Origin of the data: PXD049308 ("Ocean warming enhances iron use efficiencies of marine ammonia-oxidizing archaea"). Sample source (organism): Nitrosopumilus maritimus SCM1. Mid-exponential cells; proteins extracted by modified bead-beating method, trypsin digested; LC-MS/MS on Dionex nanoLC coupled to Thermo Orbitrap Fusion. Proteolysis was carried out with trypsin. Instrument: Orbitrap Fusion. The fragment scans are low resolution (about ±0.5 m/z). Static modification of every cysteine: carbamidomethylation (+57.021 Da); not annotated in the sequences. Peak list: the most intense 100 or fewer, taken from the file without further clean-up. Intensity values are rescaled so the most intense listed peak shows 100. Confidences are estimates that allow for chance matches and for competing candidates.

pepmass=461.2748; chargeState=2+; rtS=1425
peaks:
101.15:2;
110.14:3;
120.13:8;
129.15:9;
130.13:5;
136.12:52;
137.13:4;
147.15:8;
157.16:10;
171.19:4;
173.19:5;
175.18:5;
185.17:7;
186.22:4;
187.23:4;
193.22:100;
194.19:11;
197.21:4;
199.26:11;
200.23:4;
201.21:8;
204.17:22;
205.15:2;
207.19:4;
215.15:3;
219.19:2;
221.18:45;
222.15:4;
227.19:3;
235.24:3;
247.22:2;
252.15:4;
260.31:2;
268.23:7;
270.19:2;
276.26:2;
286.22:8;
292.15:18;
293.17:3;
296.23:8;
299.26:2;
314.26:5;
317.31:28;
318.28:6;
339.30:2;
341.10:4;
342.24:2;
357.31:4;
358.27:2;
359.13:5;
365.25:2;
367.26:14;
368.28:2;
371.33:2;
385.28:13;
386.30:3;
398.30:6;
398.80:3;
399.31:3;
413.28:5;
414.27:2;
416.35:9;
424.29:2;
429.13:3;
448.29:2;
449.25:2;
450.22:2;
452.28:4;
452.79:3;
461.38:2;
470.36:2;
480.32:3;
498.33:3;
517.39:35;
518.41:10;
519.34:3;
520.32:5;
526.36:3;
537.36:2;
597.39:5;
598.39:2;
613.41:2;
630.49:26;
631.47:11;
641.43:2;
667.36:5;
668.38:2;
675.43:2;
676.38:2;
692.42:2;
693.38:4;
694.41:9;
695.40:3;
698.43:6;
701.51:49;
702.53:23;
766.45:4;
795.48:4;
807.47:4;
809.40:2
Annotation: [(147.15, "y1"), (204.17, "y2"), (317.31, "y3"), (416.35, "y4"), (517.39, "y5"), (630.49, "y6"), (701.51, "y7"), (221.18, "b2"), (292.15, "b3"), (129.15, "y1-H2O"), (299.26, "y3-H2O"), (613.41, "y6-NH3"), (193.22, "a2"), (136.12, "imm(Y)"), (518.41, "y5 iso1"), (631.47, "y6 iso1"), (702.53, "y7 iso1")]
Peptide call: GYAITVLGK
Confidence: 99%
PTMs: none; Precursor error: +2.1 ppm; Explained intensity: 57%; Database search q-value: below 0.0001; Source protein: Aminopeptidase (Nmar_0957, A9A2E2); Location: 632-640